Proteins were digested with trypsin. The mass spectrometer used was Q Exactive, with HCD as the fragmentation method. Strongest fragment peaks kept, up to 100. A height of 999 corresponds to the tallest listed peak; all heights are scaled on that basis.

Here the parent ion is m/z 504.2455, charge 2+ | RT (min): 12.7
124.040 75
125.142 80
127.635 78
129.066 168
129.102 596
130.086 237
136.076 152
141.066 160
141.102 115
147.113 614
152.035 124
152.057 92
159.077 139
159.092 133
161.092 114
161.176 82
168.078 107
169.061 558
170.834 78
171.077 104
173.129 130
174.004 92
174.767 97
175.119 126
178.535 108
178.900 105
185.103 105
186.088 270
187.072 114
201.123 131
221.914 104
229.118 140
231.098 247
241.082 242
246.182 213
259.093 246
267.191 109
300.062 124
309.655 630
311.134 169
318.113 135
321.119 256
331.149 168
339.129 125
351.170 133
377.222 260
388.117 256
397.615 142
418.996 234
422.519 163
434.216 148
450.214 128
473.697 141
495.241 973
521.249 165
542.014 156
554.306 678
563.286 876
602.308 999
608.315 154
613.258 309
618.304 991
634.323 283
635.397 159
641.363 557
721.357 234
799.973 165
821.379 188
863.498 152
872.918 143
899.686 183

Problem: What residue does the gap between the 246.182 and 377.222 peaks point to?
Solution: It works out to 131.040, which fits methionine (M) (residue mass 131.040).

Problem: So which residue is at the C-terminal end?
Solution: It is lysine (K).

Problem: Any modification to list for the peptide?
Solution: No, none to report.

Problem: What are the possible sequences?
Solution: QGTSAGEMVK 0.99

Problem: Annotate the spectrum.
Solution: y1-H2O 129.102 | y1-NH3 130.086 | y1 147.113 | b2-H2O 168.078 | b2-NH3 169.061 | b2 186.088 | y2 246.182 | internal GEM 318.113 | y3 377.222 | precursor-H2O^2 495.241 | y5 563.286 | b7-H2O 613.258 | y6 634.323 | y7 721.357